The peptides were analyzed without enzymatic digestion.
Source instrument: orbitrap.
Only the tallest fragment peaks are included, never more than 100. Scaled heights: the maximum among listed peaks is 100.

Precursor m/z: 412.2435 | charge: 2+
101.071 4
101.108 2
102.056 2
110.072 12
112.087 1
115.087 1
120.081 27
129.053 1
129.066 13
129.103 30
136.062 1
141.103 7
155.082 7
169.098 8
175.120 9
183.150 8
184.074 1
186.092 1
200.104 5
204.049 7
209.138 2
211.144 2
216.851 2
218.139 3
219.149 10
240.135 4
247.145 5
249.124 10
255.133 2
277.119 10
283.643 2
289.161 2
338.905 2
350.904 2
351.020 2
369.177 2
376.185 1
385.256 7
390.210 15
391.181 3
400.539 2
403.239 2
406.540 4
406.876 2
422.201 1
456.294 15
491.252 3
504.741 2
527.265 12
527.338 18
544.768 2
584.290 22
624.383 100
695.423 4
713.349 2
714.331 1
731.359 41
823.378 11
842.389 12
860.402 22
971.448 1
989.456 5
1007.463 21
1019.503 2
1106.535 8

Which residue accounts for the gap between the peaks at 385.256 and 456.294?
Observed difference: 71.038. Matching residue: alanine (A). Residue mass: 71.037.

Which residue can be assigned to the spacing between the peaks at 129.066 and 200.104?
A difference of 71.038 is observed; it matches alanine (A), residue mass 71.037.

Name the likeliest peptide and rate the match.
- GAAPAAPLR (confidence 98%)

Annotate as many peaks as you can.
624.383: y(6); 456.294: y(4); 129.066: b(2); 175.120: y(1); 385.256: y(3); 200.104: b(3); 240.135: AAP internal; 101.071: a(2); 695.423: y(7); 403.239: p-H2O++; 112.087: imm R-NH3
Probable co-eluting peptide: KVFEFGHTNR (3+), giving 289.161: y(2); 390.210: y(3); 584.290: y(5); 731.359: y(6); 860.402: y(7); 1106.535: y(9)